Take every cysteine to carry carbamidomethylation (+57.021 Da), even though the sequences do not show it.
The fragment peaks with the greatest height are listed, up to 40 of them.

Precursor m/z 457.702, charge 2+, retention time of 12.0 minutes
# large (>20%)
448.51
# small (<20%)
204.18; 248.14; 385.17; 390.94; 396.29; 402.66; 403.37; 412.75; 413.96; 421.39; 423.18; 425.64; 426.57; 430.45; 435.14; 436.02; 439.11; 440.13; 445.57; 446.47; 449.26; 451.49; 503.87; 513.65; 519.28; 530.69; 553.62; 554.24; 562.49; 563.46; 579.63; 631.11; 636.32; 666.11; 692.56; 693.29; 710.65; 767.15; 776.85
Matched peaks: 204.18 y2, 519.28 y5, 666.11 y6, 396.29 b3, 693.29 b6-H2O, 448.51 prec-H2O 2+
First choice: M(+15.99)TFDAEGK (confidence 0.95)
Chemical formula: C38H59N9O15S
Calculated monoisotopic mass: 913.3851 Da
Bond coverage: 3 of 7
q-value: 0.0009
Source protein: Uncharacterized beta-barrel protein YwiB (DUF1934 family) (C8U37_11730, A0A2T5IF32)
Protein positions: 76-83
Measured neutral mass: 913.389 Da
Order taken from the database: M1-T2, D4-E6, G7-K8

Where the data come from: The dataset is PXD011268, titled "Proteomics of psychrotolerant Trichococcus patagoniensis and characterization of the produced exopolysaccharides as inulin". The specimen is from Trichococcus patagoniensis. Conditions of this sample: strain: DSM 18806T; material: cells; treatment: growth at 30 °C; extract: French press lysate, in-gel tryptic digest; fraction: gel slice d. The enzyme used for digestion was trypsin. The mass spectrometer used was LTQ Orbitrap, with CID as the fragmentation method. The fragment scans are low resolution (about ±0.5 m/z).